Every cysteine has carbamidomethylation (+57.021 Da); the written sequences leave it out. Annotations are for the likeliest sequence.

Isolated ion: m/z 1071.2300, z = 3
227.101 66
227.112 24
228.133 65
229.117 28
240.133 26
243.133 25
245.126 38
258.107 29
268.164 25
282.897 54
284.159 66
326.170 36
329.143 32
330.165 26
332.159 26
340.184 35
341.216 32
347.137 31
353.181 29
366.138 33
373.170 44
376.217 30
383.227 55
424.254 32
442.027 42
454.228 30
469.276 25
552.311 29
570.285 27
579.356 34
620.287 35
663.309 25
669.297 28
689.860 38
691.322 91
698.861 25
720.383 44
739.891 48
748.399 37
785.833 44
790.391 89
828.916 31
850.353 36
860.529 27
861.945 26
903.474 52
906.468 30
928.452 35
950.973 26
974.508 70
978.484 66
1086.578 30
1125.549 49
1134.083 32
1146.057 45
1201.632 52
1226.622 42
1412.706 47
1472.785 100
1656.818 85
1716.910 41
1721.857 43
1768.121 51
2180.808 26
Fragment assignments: 620.287 y5, 691.322 y6 +A, 790.391 y7 +V, 903.474 y8 +L, 974.508 y9 +A, 1201.632 y11 +NL, 1472.785 y14 +GTL, 1716.910 y16 +ML, 469.276 b4, 698.861 b12^2, 748.399 b13^2 +V, 353.181 b3-NH3, 579.356 b5-H2O, 689.860 b12-H2O^2, 739.891 b13-NH3^2, 861.945 b15-NH3^2, 329.143 int AEQ, 341.216 int QLV, 347.137 int MNT
Suggested sequence: QQLVKPEMNTLNVMLGTLNLALVAEQESK
Probability correct: 0.90
Formula: C139H239N37O45S2
Explained intensity: 34%
Cleavages seen: 10 of 28
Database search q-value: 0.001
Organism: Sparus aurata
Measured neutral mass: 3210.668 Da
Residues whose order the peaks leave open: Q1-V4, K5-N12, M14-L15, G16-L18, N19-L20, E25-K29

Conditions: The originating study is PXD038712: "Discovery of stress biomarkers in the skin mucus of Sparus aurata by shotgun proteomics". The sample material stems from Sparus aurata. Gilthead seabream were exposed to mild and more intense levels of different stressors (overcrowding, repeated net-handling, hypoxia) in triplicate tanks, with four fish per tank sampled. Skin mucus proteomes were profiled by shotgun proteomics to find minimally invasive stress biomarkers and stress-related pathway changes. Conditions of this sample: material: skin mucus; treatment: hypoxia. Peptides were produced with trypsin as the protease. Which instrument? Q Exactive.